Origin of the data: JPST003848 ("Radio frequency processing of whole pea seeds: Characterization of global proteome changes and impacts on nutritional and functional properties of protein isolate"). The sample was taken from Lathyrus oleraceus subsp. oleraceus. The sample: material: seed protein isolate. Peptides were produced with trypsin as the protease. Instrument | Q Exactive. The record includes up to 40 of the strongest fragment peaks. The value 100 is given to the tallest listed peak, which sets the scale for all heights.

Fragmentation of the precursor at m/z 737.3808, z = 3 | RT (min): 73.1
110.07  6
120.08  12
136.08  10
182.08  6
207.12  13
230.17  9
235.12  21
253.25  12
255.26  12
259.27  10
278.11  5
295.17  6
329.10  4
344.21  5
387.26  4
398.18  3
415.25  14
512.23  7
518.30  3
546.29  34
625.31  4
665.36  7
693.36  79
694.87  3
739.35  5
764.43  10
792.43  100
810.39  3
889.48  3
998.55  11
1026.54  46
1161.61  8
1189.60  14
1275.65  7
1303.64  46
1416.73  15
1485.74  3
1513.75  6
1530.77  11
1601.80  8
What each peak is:
| m/z | ion |
|---|---|
| 182.08 | y1 |
| 295.17 | y2 |
| 344.21 | b1 |
| 415.25 | b2 |
| 546.29 | b3 |
| 693.36 | b4 |
| 792.43 | b5 |
| 889.48 | b6 |
| 1026.54 | b7 |
| 1189.60 | b8 |
| 1303.64 | b9 |
| 1416.73 | b10 |
| 1530.77 | b11 |
| 1601.80 | b12 |
| 1513.75 | b11-NH3 |
| 387.26 | a2 |
| 518.30 | a3 |
| 665.36 | a4 |
| 764.43 | a5 |
| 998.55 | a7 |
| 1161.61 | a8 |
| 1275.65 | a9 |
| 207.12 | int(PH-CO) |
| 235.12 | int(PH) |
| 278.11 | int(YN) |
| 398.18 | int(PHY) |
| 512.23 | int(PHYN) |
| 625.31 | int(PHYNL) |
| 739.35 | int(PHYNLN) |
| 110.07 | Imm-H |
| 120.08 | Imm-F |
| 136.08 | Imm-Y |
| 230.17 | whole tag |
Candidate: (+229.16)-NAMFVPHYNLNANSIIY
Assignment confidence: 0.99
Alternatives: n/a
Elemental formula: C99[13C]4H153N24[15N]O27S | Calculated mass: 2209.1193 Da | Error: +0.6 ppm | Explained intensity: 92% | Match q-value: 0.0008 | Measured neutral mass: 2209.121 Da